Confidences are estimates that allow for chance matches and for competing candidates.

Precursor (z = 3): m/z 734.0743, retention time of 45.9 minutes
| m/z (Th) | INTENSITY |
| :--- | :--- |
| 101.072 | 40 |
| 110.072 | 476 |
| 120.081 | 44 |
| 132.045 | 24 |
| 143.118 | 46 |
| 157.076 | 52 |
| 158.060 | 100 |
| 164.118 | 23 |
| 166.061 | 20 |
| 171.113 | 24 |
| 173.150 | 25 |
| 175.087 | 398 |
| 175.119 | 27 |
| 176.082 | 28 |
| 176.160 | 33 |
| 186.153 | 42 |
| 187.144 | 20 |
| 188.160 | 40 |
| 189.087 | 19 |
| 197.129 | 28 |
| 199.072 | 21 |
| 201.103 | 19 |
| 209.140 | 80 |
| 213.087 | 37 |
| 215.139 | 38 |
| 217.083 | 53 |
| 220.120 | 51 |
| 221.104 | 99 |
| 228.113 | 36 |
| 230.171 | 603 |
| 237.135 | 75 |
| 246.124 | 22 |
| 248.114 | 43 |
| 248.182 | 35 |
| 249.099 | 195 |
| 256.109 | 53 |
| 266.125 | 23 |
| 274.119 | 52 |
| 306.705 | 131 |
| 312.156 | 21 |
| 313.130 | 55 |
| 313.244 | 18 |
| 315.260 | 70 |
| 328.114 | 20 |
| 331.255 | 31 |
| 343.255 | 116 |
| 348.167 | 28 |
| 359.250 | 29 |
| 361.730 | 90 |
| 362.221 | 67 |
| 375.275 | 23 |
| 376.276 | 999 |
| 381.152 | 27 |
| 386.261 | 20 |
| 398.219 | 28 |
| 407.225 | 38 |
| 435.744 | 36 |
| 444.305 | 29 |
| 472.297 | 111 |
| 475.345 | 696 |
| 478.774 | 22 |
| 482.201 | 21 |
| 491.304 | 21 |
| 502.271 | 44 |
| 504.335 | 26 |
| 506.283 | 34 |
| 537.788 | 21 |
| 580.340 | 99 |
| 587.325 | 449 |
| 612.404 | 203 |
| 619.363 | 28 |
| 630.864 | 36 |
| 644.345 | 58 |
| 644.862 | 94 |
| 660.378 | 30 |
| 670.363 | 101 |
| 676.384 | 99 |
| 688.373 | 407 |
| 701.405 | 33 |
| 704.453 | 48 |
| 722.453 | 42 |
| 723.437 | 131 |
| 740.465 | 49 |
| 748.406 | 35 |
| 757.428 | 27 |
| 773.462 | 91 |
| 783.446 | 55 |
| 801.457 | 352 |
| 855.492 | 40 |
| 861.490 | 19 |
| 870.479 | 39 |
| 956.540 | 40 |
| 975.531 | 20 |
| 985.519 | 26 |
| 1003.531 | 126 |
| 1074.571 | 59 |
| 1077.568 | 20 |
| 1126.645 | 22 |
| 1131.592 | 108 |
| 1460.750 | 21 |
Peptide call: [TMT6plex]-LEDTLW[Oxidation]AGLTDQHVK[TMT6plex], 0.90
Modified residues: a TMT 6/10/11-plex tag on the N-terminus, oxidation on W6 and a TMT 6/10/11-plex tag on K15 | Calculated monoisotopic mass: 2199.1941 Da | Mass error: +3.2 ppm | Cleavages seen: 14 of 14 | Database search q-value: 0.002 | Protein match: 3-ketoacyl-CoA thiolase, mitochondrial (Acaa2, Q8BWT1) | Location: 144-158 | Neutral mass: 2199.201 Da | Residues whose order the peaks leave open: none
Identified fragments:
101.072  immonium Q
110.072  immonium H
143.118  int(GL-CO)
171.113  int(GL)
187.144  int(TL-CO)
189.087  int(DT-CO)
197.129  int(TL-H2O)
199.072  int(DT-H2O)
209.140  int(HV-CO)
215.139  int(TL)
217.083  int(DT)
230.171  intact tag
237.135  int(HV)
246.124  int(W[Oxidation]A-CO)
266.125  int(QH)
274.119  int(W[Oxidation]A)
306.705  y3^2+
315.260  a1
343.255  b1
359.250  y1-NH3
362.221  y4-NH3^2+
376.276  y1
381.152  int(DQH)
444.305  a2
472.297  b2
475.345  y2
478.774  y6^2+
482.201  int(TDQH)
587.325  b3
612.404  y3
660.378  a4
670.363  b4-H2O
688.373  b4
722.453  y4-H2O
723.437  y4-NH3
740.465  y4
748.406  y11-NH3^2+
773.462  a5
783.446  b5-H2O
801.457  b5
855.492  y5
956.540  y6
975.531  a6
985.519  b6-H2O
1003.531  b6
1074.571  b7
1126.645  y8
1131.592  b8
1460.750  b11

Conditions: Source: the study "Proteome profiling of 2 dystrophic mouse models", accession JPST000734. Sample organism: Mus musculus. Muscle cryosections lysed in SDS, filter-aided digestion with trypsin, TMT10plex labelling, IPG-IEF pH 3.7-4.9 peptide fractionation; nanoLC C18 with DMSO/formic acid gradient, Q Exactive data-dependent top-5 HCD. Proteolysis was carried out with trypsin. The mass spectrometer used was Q Exactive, with HCD as the fragmentation method.